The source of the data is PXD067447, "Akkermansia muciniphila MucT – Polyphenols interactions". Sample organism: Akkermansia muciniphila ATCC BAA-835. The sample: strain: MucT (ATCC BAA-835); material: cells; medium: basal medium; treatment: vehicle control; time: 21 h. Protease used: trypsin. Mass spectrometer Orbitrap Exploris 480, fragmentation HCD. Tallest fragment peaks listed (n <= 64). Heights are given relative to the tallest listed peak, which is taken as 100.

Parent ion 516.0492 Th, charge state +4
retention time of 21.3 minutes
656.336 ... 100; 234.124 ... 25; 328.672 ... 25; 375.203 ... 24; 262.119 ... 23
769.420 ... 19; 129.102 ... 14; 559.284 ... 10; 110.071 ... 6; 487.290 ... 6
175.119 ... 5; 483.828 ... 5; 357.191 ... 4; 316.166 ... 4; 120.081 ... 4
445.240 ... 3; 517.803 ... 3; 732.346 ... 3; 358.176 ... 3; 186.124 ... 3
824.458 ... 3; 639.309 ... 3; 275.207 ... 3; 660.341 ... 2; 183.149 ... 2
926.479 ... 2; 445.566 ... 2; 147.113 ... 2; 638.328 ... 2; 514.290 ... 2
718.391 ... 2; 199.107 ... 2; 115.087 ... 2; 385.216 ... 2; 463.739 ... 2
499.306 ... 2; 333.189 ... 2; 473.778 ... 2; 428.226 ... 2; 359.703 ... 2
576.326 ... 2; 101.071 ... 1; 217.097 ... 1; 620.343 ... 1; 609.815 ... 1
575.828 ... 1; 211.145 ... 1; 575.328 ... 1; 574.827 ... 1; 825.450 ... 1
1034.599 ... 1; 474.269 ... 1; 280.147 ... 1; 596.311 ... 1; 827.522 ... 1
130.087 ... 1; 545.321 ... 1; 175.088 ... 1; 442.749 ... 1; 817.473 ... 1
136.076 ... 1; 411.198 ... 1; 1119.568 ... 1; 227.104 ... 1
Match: GKQNPFKINPLSIHPDKK
Assignment confidence: probable
Not ruled out: n/a
PTMs: none
Chemical formula: C94H153N27O25
Intensity explained: 17%
Organism: Akkermansia muciniphila
Observed mass: 2060.168 Da
Residues whose order the peaks leave open: G1-K2, Q3-N4, P5-I8, P10-L11, S12-H14, P15-D16
Fragment ions: 101.071 imm(Q) | 110.071 imm(H) | 120.081 imm(F) | 129.102 y1-H2O | 130.087 y1-NH3 | 147.113 y1 | 186.124 b2 | 275.207 y2 | 411.198 b4-NH3 | 428.226 b4 | 487.290 y4 | 514.290 b9^2 | 517.803 y9^2 | 545.321 y14^3 | 574.827 y10^2 | 575.328 y10^2+i | 575.828 y10^2+2i | 576.326 y10^2+3i | 817.473 y14^2 | 824.458 y7 | 1034.599 y9
Looks chimeric with: NFLPPESAR, 2+, precursor 515.77. Ions: 175.119 y1 | 262.119 b2 | 333.189 y3 | 375.203 b3 | 559.284 y5 | 656.336 y6 | 769.420 y7